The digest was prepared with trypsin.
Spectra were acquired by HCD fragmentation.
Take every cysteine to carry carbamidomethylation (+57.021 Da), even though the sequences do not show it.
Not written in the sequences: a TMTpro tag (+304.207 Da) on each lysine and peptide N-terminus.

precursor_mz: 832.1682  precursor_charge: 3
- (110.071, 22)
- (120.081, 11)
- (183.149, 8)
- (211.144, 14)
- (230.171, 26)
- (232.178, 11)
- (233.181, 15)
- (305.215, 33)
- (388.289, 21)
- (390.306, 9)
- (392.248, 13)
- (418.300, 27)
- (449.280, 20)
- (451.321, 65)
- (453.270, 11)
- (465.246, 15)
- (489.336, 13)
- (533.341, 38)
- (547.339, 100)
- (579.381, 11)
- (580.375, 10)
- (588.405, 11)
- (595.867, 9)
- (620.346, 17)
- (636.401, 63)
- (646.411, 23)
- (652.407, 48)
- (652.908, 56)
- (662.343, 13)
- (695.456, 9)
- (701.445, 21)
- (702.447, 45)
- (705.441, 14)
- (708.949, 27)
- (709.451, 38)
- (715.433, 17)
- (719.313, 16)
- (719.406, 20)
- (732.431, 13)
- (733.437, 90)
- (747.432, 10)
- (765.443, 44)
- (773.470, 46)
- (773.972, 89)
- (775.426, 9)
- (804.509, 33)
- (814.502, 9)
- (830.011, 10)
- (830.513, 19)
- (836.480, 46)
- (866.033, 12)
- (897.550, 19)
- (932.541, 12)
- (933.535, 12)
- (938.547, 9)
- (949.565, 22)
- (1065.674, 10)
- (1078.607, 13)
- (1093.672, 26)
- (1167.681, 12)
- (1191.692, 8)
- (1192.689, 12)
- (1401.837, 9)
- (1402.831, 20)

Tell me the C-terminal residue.
Residue: lysine (K).

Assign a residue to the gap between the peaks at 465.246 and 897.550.
A gap of 432.304 fits lysine (K) with a TMTpro tag, residue mass 432.302.

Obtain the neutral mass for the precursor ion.
2493.483 Da = 3 × (m/z − 1.00728).

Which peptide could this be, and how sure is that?
CKPVPLLELAEGQK (0.99)

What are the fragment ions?
183.149: internal PL-CO; 211.144: internal PL; 305.215: tag ion; 449.280: b2++; 451.321: y1; 453.270: internal PLLE; 465.246: b1; 547.339: b4++; 579.381: y2; 595.867: b5++; 636.401: y3; 652.407: b6++; 652.908: b6++ iso1; 708.949: b7++; 709.451: b7++ iso1; 747.432: y4-H2O; 765.443: y4; 773.470: b8++; 830.011: b9++; 836.480: y5; 897.550: b2; 932.541: y6-NH3; 949.565: y6; 1065.674: a4; 1078.607: y7; 1093.672: b4; 1191.692: y8; 1192.689: y8 iso1; 1401.837: y10